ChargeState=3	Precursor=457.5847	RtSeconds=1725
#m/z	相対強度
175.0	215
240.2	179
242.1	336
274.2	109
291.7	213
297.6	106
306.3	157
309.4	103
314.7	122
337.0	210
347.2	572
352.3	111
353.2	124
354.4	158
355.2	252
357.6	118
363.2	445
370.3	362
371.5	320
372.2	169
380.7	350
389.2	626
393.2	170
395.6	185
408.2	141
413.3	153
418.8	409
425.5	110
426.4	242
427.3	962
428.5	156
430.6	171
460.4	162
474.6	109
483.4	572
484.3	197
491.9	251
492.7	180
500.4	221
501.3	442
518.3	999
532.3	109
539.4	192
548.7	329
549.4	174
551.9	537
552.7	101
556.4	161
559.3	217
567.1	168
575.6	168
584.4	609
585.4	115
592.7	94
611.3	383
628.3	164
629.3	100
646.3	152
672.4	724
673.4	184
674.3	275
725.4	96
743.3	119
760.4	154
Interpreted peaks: 242.1 = b2 or b4++, 274.2 = y2, 306.3 = b5++, 352.3 = b3-H2O, 353.2 = b3-NH3, 363.2 = b6++, 370.3 = b3, 380.7 = y6++, 389.2 = y3, 427.3 = b7++, 483.4 = b4, 484.3 = b4 isotope, 491.9 = b8++, 501.3 = y8++, 518.3 = y4, 549.4 = b9++, 611.3 = b5, 646.3 = y5, 725.4 = b6, 760.4 = y6
Top hit: KLQLQNQES[+27.9949]VR (prob. 90%)
Formula: C57H99N19O20 | Intensity explained: 42% | Cleavages seen: 7 of 10 | Order not shown by the fragments: K1-Q3, V10-R11

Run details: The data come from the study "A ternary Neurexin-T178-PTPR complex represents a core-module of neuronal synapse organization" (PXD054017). Species in the dataset: Mus musculus and Rattus norvegicus. Multi-epitope affinity purifications with many antibodies against synaptic proteins, using solubilized mouse brain membranes, were analysed by label-free MS to map trans-synaptic protein networks; IgG and target-knockout APs serve as negative controls. Knockdown of the tetraspanin T178B in cultured neurons tested its role in the Neurexin-T178-PTPR core module. Experimental condition: material: brain membrane fraction; genotype: NRX3 knockout; treatment: affinity purification with anti-NRX3; method: Orbitrap Elite, CID top10. Protein cleavage by trypsin. MS2 fragmentation method: CID. Expect fragment mass errors of up to 0.5 m/z.